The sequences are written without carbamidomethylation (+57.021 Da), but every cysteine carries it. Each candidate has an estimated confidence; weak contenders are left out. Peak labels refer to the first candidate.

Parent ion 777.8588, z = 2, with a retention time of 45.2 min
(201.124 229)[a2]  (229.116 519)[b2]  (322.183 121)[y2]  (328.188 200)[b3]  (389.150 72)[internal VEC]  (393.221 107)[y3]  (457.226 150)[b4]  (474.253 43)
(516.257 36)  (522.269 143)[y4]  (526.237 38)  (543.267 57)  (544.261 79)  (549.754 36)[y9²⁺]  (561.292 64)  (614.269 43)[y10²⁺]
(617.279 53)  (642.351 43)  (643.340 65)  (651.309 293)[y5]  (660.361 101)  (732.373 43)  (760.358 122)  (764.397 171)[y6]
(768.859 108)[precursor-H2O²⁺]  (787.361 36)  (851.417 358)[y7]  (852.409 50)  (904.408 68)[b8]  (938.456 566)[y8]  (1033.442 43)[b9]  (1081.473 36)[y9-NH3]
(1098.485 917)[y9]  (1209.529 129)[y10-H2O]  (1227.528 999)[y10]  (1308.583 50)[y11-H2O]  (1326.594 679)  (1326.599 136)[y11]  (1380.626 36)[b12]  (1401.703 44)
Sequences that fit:
1. VEVECSSLEEAFR: 0.99
Chemical formula: C65H103N17O25S
Monoisotopic mass: 1553.7032 Da
Error: -0.1 ppm
Matched intensity: 78%
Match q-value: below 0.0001

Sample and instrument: Proteolysis: trypsin.